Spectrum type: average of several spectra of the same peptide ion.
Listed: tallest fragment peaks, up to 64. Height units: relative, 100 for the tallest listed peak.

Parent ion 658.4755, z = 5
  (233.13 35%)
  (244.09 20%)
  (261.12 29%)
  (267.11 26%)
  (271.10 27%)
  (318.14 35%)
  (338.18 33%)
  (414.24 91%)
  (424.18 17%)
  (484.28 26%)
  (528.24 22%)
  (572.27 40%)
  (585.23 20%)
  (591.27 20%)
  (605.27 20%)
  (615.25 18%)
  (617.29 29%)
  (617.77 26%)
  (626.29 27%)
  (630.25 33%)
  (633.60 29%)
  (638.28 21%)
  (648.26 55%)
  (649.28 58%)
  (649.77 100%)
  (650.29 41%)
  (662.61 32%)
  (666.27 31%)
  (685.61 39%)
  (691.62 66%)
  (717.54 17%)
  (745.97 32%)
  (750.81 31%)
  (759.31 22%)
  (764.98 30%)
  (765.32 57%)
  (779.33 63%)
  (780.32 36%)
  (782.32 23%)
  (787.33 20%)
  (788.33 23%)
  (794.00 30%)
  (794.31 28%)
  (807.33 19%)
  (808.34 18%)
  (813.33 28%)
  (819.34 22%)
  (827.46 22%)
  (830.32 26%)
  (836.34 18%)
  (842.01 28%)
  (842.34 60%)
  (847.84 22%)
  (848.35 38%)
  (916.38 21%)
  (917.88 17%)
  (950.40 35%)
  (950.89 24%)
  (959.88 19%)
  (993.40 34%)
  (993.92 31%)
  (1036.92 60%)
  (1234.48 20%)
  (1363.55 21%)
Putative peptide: SSSSGPYVSGSGYSSGFGHHESSSGHSSGYTQH
Certainty: near certain, 99%
Lower-ranked matches: -
Mods: none; Chemical formula: C137H190N42O54; Theoretical neutral mass: 3287.3413 Da; Bond coverage: 16 of 32; Order not fixed by the main ion series: S1-Y7, S9-G10, G16-F17, S22-G25, G29-H33
Annotation: 244.09 (b3-H2O), 267.11 (y2-NH3), 318.14 (int GPY), 591.27 (int PYVSGS), 605.27 (y5), 633.60 (y18^3), 638.28 (a7), 648.26 (b7-H2O), 662.61 (y19^3), 666.27 (b7), 685.61 (b21^3), 691.62 (y20^3), 745.97 (y21^3), 750.81 (y14^2), 764.98 (y22^3), 765.32 (b8), 779.33 (y7), 780.32 (y7+i), 794.00 (y23^3), 819.34 (y15^2), 842.01 (y25^3), 842.34 (y25^3+i), 847.84 (y16^2), 848.35 (y16^2+i), 916.38 (y8), 993.40 (y19^2), 993.92 (y19^2+i), 1036.92 (y20^2), 1234.48 (y12), 1363.55 (y13)

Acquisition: The sample derives from Homo sapiens. Peptide fragmentation: HCD.